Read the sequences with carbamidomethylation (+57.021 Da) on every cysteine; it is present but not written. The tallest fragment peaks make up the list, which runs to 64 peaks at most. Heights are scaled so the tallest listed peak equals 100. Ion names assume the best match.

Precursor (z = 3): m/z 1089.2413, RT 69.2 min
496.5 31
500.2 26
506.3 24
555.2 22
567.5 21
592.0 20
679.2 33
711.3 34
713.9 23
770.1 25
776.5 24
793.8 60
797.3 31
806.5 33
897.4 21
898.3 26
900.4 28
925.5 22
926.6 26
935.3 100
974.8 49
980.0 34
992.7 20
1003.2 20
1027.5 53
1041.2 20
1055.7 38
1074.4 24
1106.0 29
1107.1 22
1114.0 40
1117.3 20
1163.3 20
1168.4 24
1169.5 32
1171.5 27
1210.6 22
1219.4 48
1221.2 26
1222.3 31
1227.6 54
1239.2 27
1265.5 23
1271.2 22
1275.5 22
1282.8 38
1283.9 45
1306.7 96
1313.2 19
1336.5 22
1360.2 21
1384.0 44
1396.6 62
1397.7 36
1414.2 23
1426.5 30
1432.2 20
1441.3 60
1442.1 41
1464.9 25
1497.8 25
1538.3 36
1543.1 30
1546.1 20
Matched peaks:
797.3  y7+
898.3  y8+ +T
1027.5  y9+ +E
1227.6  y11+ +SL
806.5  y14++ +KQQ
900.4  y16++ +TS
992.7  y18++ +AL
1106.0  y20++ +QV
1283.9  y23++ +QNL
1384.0  y25++ +SI
1441.3  y26++ +D
1497.8  y27++ +L
500.2  b5+
1055.7  b10+
1282.8  b12+ +QV
1432.2  y26-H2O++
1210.6  y11-NH3+ or y22-H2O++
Proposed peptide: SALLDSIQNLQVALTSKQQSLETAM[Oxidation]SFVAR
Certainty: 90%
Runners-up: none
Error: -0.1 ppm
Share of listed intensity explained: 29%
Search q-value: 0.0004
Protein: Collagen alpha-3(VI) chain (Col6a3, E9PWQ3)
Protein positions: 2464-2493
Precursor neutral mass: 3264.702 Da

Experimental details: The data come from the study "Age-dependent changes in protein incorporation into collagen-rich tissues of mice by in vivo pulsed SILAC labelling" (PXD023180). The sample was prepared from Mus musculus. Recorded for this sample: treatment: pulsed SILAC heavy lysine diet. Enzyme used for proteolysis: trypsin. Dissociation method: CID. Fragment masses are of low resolution, good to about 0.5 m/z.